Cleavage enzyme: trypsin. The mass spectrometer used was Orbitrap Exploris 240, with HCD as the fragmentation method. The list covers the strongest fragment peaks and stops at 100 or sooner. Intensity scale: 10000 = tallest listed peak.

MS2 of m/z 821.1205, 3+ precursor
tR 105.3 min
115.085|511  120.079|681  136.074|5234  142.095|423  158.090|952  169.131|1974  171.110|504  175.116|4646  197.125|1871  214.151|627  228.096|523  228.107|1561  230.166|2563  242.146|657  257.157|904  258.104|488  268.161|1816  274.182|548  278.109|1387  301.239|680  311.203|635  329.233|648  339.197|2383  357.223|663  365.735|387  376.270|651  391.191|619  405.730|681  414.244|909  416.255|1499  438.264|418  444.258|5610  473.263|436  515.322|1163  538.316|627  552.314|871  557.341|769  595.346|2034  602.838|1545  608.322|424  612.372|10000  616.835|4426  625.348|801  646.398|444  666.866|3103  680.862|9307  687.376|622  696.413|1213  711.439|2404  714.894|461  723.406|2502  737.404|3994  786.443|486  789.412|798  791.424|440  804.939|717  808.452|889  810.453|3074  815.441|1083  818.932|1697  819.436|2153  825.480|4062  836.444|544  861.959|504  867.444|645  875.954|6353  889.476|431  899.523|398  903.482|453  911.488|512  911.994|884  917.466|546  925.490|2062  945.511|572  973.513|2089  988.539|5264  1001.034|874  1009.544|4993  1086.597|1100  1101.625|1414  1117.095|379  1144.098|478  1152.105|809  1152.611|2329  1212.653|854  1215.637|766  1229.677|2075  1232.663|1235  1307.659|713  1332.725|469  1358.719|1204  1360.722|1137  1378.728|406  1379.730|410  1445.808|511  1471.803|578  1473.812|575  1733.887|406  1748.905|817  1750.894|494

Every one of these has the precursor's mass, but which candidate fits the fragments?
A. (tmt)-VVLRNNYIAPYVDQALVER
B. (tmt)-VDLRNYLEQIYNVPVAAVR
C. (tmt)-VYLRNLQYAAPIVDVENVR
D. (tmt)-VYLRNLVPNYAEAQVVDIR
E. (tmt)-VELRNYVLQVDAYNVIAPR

Option B, (tmt)-VDLRNYLEQIYNVPVAAVR.

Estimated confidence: firm, 99%
Annotation:
| m/z | ion |
|---|---|
| 612.37 | y6 |
| 680.86 | b9++ |
| 875.95 | b12++ |
| 444.26 | b2 |
| 988.54 | y9 |
| 136.07 | imm Y |
| 1009.54 | y17++ |
| 175.12 | y1 |
| 616.84 | b8++ |
| 825.48 | y8 |
| 737.40 | b10++ |
| 810.45 | b5-NH3 |
| 230.17 | whole tag |
| 711.44 | y7 |
| 339.20 | int PVAA |
| 819.44 | b11++ 13C |
| 973.51 | b6-NH3 |
| 1229.68 | y11 |
| 925.49 | b13++ |
| 595.35 | y6-NH3 |
| 169.13 | int VP-CO |
| 197.13 | int VP |
| 268.16 | int PVA |
| 818.93 | b11++ |
| 416.26 | y4 |
| 1101.63 | y10 |
| 278.11 | int NY |
| 1232.66 | b8 |
| 696.41 | b4-NH3 |
| 1358.72 | y12 |
| 515.32 | y5 |
| 1360.72 | b9 |
| 1086.60 | b7-NH3 |
| 815.44 | precursor-NH3+++ |
| 158.09 | y1-NH3 |
| 414.24 | b5++ |
| 257.16 | y2-NH3 |
| 808.45 | y8-NH3 |
| 1001.03 | y17-NH3++ |
| 552.31 | b7++ |
| 1212.65 | y11-NH3 |
| 1748.91 | y15 |
| 557.34 | b3 |
| 1215.64 | b8-NH3 |
| 405.73 | b5-NH3++ |
| 301.24 | a1 |
| 357.22 | b4++ |
| 242.15 | int QI |
| 329.23 | b1 |
| 867.44 | b12-NH3++ |
| 214.15 | int QI-CO |
| 391.19 | int NYL |
| 1471.80 | y13 |
| 1473.81 | b10 |
| 274.18 | y2 |
| 1445.81 | a10 |
| 171.11 | int VA |
| 1750.89 | b12 |
| 258.10 | int EQ |
| 1332.73 | a9 |
| 608.32 | b8-NH3++ |
| 438.26 | int PVAAV |
| 1733.89 | b12-NH3 |